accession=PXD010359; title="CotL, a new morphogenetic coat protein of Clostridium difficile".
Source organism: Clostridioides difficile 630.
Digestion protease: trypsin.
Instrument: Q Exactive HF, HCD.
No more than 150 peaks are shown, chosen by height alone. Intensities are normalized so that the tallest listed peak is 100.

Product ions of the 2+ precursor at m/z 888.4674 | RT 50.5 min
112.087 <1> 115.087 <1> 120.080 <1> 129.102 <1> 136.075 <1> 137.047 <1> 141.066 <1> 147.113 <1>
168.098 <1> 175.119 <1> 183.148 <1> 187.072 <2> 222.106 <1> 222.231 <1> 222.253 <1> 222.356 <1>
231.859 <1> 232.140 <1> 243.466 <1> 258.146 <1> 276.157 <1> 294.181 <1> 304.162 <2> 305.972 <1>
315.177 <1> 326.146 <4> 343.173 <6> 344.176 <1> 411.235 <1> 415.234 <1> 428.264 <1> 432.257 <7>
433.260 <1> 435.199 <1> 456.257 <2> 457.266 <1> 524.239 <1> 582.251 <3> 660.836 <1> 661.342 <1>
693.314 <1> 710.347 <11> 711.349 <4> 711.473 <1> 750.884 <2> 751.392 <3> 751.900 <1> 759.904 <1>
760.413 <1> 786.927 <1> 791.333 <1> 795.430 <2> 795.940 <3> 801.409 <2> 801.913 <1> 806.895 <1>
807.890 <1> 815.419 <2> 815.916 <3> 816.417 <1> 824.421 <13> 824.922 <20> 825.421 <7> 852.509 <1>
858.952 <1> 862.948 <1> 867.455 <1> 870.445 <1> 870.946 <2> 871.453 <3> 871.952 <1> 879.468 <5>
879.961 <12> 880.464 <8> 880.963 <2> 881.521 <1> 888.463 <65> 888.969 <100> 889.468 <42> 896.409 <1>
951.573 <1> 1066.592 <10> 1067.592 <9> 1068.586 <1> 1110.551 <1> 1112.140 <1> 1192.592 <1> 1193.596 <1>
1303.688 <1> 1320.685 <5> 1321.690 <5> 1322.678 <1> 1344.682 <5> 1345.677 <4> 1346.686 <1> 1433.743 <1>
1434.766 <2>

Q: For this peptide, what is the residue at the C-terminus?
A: The residue is lysine (K).

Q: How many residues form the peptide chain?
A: Its length is 15 residues.

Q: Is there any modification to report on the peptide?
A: No modification to report.

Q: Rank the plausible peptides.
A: {"GERIPLTIADYDREK": "very strong"}

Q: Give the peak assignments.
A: 112.087 [Imm-R-NH3], 129.102 [y1-H2O], 136.075 [Imm-Y], 147.113 [y1], 187.072 [b2], 258.146 [y2-H2O], 276.157 [y2], 315.177 [a3], 326.146 [b3-NH3], 343.173 [b3], 344.176 [b3 isotope], 415.234 [y3-NH3], 428.264 [a4], 432.257 [y3], 433.260 [y3 isotope], 435.199 [int(YDR)], 456.257 [b4], 660.836 [y11^2], 661.342 [y11^2 isotope], 693.314 [y5-NH3], 710.347 [y5], 711.349 [y5 isotope], 750.884 [b13^2], 751.392 [b13^2 isotope], 751.900 [b13^2 2nd isotope], 786.927 [y13-NH3^2], 795.430 [y13^2], 806.895 [b14-NH3^2], 815.419 [b14^2], 815.916 [b14^2 isotope], 816.417 [b14^2 2nd isotope], 879.468 [prec-H2O^2], 879.961 [prec-NH3^2], 880.464 [prec-NH3^2 isotope], 880.963 [prec-NH3^2 2nd isotope], 896.409 [y7], 951.573 [b9], 1066.592 [b10], 1067.592 [b10 isotope], 1110.551 [y9], 1320.685 [y11], 1321.690 [y11 isotope], 1344.682 [b12], 1345.677 [b12 isotope], 1346.686 [b12 2nd isotope], 1433.743 [y12]

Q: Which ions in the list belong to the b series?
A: b2, b3, b4, b9, b10, b12, b13 and b14.